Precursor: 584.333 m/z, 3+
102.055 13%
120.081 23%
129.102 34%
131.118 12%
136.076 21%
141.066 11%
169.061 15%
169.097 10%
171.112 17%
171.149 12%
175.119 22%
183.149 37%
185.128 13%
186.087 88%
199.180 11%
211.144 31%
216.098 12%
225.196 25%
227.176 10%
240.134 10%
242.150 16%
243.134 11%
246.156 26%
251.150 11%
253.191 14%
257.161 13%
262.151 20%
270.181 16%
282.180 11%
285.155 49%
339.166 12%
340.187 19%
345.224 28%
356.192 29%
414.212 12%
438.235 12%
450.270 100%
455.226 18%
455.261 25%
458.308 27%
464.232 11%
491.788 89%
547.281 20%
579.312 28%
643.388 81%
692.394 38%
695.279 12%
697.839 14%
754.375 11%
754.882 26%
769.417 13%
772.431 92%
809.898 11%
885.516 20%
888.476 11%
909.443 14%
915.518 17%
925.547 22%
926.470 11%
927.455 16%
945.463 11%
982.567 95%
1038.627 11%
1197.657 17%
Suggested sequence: ANVAVVSGAPLQ(deam)GQLVAR
Match confidence: 0.99
Other possibilities: nothing close
Modifications: deamidation on Q12 | Theoretical neutral mass: 1749.9737 Da | Cleavages seen: 13 of 17 | From protein: Syntenin-1 (SDCBP, O00560) | Neutral mass: 1749.977 Da
Ions assigned:
m/z 175.119: y1
m/z 246.156: y2
m/z 345.224: y3
m/z 458.308: y4
m/z 643.388: y6
m/z 772.431: y7
m/z 885.516: y8
m/z 982.567: y9
m/z 491.788: y9^2
m/z 1197.657: y12
m/z 186.087: b2
m/z 285.155: b3
m/z 356.192: b4
m/z 455.261: b5
m/z 769.417: b9
m/z 169.061: b2-NH3
m/z 339.166: b4-NH3
m/z 438.235: b5-NH3
m/z 257.161: a3
m/z 169.097: int(AP)
m/z 171.112: int(VA)
m/z 183.149: int(PL-CO)
m/z 211.144: int(PL)
m/z 216.098: int(SGA)
m/z 242.150: int(QL)
m/z 243.134: int(LQ(deam))
m/z 270.181: int(VAV)
m/z 282.180: int(APL)
m/z 340.187: int(PLQ(deam))

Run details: Sample from Homo sapiens. The study compares tyrosine phosphorylation signaling triggered by the related cytokines IL-2 and IL-15 in leukemic CD4+ T-cells. Triple SILAC-labelled Kit225 cells were left unstimulated, or stimulated with IL-2 or IL-15 for 5 min, then combined 1:1:1. Phosphotyrosine proteins were immunoprecipitated and gel-fractionated, with or without TiO2 phosphopeptide enrichment, in two biological replicates. Digestion enzyme: trypsin. Ion dissociation was performed by HCD.